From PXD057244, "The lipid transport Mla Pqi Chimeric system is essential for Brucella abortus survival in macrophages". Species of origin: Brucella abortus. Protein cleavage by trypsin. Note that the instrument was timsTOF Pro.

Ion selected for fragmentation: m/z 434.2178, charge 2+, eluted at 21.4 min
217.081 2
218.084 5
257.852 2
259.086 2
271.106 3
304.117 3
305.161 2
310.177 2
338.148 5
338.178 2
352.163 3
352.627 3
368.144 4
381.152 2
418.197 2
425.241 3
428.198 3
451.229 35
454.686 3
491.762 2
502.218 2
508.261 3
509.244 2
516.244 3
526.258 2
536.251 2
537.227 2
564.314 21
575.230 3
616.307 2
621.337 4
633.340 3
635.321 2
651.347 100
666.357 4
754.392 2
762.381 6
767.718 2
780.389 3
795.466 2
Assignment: SESIFER
Est. probability: 90%
Could also be: n/a
Elemental formula: C37H58N10O14
Theoretical neutral mass: 866.4134 Da
Precursor mass error: +8.8 ppm
Explained intensity: 67%
Cleavages seen: 4 of 6
From protein: Co-chaperone DjlA N-terminal domain-containing protein (BruAb1_1303, Q57CJ6)
Residues: 2-8
Taxon: Brucella abortus
Order taken from the database: F5-R7
Fragment assignments: 651.347 y5, 451.229 y3, 564.314 y4, 762.381 y6-18, 780.389 y6, 304.117 b3, 633.340 y5-18, 217.081 b2